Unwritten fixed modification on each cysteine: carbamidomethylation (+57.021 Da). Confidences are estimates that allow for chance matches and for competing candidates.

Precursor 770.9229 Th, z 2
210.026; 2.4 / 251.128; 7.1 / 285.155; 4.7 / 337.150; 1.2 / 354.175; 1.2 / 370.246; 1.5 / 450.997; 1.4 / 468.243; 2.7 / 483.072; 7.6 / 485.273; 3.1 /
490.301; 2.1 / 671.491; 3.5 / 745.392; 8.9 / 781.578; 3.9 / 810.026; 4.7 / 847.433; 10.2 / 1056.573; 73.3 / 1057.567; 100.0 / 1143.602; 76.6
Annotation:
| m/z | ion |
|---|---|
| 285.155 | b_3 |
| 468.243 | b_5-NH3 |
| 485.273 | b_5 |
| 745.392 | y_7 |
| 1056.573 | y_10 |
| 1143.602 | y_11 |
First choice: LGNLSPLTGTNGQIR, 0.90
Mods: none | Chemical formula: C65H113N21O22 | Monoisotopic mass: 1539.8369 Da | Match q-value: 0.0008 | Measured neutral mass: 1539.831 Da | Order not fixed by the main ion series: L1-N3, P6-T8, G9-R15

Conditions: Proteins were subjected to digestion with trypsin. The instrument was Q Exactive.